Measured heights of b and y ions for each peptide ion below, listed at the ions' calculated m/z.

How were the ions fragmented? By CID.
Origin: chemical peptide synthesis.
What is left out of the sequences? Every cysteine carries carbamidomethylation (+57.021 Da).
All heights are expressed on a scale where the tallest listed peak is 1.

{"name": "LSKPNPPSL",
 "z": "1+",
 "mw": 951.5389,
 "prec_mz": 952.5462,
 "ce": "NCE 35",
 "mzs": [316.187,329.218,413.239,426.271,527.282,540.314,624.335,637.367,734.420,752.430,821.452,839.462],
 "intensities": [0.049,0.002,1.000,0.017,0.026,0.119,0.566,0.037,0.032,0.193,0.073,0.072],
 "assignment": ["y3","b3","y4","b4","y5","b5","y6","b6","b7","y7","b8","y8"]}

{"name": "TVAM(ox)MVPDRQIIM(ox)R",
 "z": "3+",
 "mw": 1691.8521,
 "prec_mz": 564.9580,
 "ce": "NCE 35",
 "mzs": [175.119,201.123,218.123,272.160,322.154,416.745,419.196,435.238,474.258,509.246,522.785,548.323,550.236,572.319,573.276,629.818,637.839,649.305,676.381,686.360,711.357,746.358,759.878,796.409,832.482,861.384,947.509,1017.486,1044.562,1145.544,1258.628],
 "intensities": [0.009,0.234,0.003,0.067,0.005,0.077,0.064,0.054,0.075,0.019,1.000,0.109,0.092,0.178,0.061,0.030,0.477,0.110,0.013,0.029,0.691,0.028,0.014,0.061,0.016,0.006,0.003,0.002,0.001,0.003,0.001],
 "assignment": ["y1","b2","y3 2+","b3","y2","y6 2+","b4","y3","y7 2+","b9 2+","y8 2+","y4","b5","y9 2+","b10 2+","b11 2+","y10 2+","b6","y5","b12 2+","y11 2+","b7","b13 2+","y13 2+","y6","b8","y7","b9","y8","b10","b11"]}

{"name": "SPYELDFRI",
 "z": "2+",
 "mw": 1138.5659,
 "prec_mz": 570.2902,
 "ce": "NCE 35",
 "mzs": [185.092,288.203,332.195,348.155,396.716,435.271,477.198,478.248,504.743,526.774,550.298,590.282,663.382,705.309,792.425,852.377,955.488,1008.479,1052.541],
 "intensities": [0.047,0.061,0.003,0.134,0.003,1.000,0.298,0.363,0.522,0.410,0.445,0.113,0.769,0.475,0.406,0.024,0.296,0.028,0.005],
 "assignment": ["b2","y2","y5 2+","b3","y6 2+","y3","b4","y7 2+","b8 2+","y8 2+","y4","b5","y5","b6","y6","b7","y7","b8","y8"]}

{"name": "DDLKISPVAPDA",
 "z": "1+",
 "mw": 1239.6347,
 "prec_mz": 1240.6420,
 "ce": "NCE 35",
 "mzs": [344.145,373.172,472.240,569.293,585.324,656.325,672.356,769.409,868.477,897.504,939.515,1010.588,1036.567,1125.615,1151.594],
 "intensities": [0.001,0.017,0.031,0.218,0.107,0.290,0.174,0.040,0.167,0.057,0.822,1.000,0.036,0.148,0.461],
 "assignment": ["b3","y4","y5","y6","b5","y7","b6","y8","b8","y9","b9","y10","b10","y11","b11"]}

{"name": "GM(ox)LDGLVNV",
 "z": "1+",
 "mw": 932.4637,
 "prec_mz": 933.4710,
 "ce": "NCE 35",
 "mzs": [318.148,331.198,433.175,444.282,490.197,501.303,603.281,616.330,702.349,729.414,816.392,876.450],
 "intensities": [0.013,0.006,0.046,0.010,0.015,0.034,0.270,0.027,1.000,0.096,0.318,0.007],
 "assignment": ["b3","y3","b4","y4","b5","y5","b6","y6","b7","y7","b8","y8"]}

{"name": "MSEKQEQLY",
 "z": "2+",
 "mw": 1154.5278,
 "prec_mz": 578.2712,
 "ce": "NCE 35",
 "mzs": [182.081,219.080,295.165,348.122,367.163,423.224,431.192,476.217,487.734,512.751,552.266,604.276,680.325,733.319,808.420,861.377,937.463,974.461,1024.495],
 "intensities": [0.098,0.033,0.249,0.036,0.002,0.088,0.234,0.038,1.000,0.027,0.022,0.069,0.030,0.147,0.078,0.542,0.105,0.354,0.080],
 "assignment": ["y1","b2","y2","b3","b6 2+","y3","b7 2+","b4","b8 2+","y8 2+","y4","b5","y5","b6","y6","b7","y7","b8","y8"]}

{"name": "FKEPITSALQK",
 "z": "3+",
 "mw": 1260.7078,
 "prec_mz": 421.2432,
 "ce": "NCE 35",
 "mzs": [147.113,203.110,230.150,251.637,273.666,275.171,276.171,308.179,324.190,358.703,380.732,388.255,402.219,405.213,429.258,437.737,459.293,493.779,494.279,502.266,546.325,558.308,615.350,647.372,716.398,760.456,803.430,857.509,874.467,987.551],
 "intensities": [0.020,0.003,0.012,0.022,0.155,0.026,0.064,0.458,0.812,0.467,0.017,0.296,0.098,0.040,0.052,0.094,0.199,0.025,0.065,0.186,0.559,0.134,0.376,1.000,0.078,0.001,0.010,0.002,0.008,0.008],
 "assignment": ["y1","b3 2+","y4 2+","b4 2+","y5 2+","y2","b2","b5 2+","y6 2+","b6 2+","y7 2+","y3","b7 2+","b3","y8 2+","b8 2+","y4","y9 2+","b9 2+","b4","y5","b10 2+","b5","y6","b6","y7","b7","y8","b8","b9"]}

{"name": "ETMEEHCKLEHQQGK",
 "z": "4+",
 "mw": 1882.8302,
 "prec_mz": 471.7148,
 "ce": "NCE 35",
 "mzs": [147.113,204.134,230.629,231.098,280.484,299.159,323.182,332.193,362.138,376.526,379.145,386.835,420.222,465.226,475.536,484.270,491.181,508.240,518.222,523.208,551.921,560.908,564.285,579.915,585.603,597.310,620.223,632.814,697.336,726.353,757.282,761.857,827.377,839.437,869.370,917.313,1158.492],
 "intensities": [0.006,0.013,0.057,0.057,0.005,0.037,0.013,0.028,0.005,0.172,0.004,0.010,0.029,0.070,0.016,0.018,0.036,1.000,0.022,0.021,0.932,0.013,0.076,0.220,0.037,0.034,0.024,0.035,0.021,0.013,0.001,0.007,0.001,0.002,0.001,0.001,0.001],
 "assignment": ["y1","y2","y4 2+","b2","y7 3+","y5 2+","y8 3+","y3","b3","y9 3+","b6 2+","b9 3+","y7 2+","y11 3+","b11 3+","y8 2+","b4","y12 3+","b12 3+","b8 2+","y13 3+","b13 3+","y9 2+","b14 3+","y14 3+","y5","b5","y10 2+","y11 2+","y6","b6","y12 2+","y13 2+","y7","b14 2+","b7","b9"]}

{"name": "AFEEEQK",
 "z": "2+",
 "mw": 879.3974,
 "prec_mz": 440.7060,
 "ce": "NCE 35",
 "mzs": [147.113,219.113,267.132,275.171,331.653,348.155,404.214,405.187,477.198,533.257,606.241,662.299,734.299,809.368],
 "intensities": [0.019,0.333,0.001,0.030,0.015,0.062,0.039,0.128,0.025,0.169,0.034,1.000,0.045,0.022],
 "assignment": ["y1","b2","y4 2+","y2","y5 2+","b3","y3","y6 2+","b4","y4","b5","y5","b6","y6"]}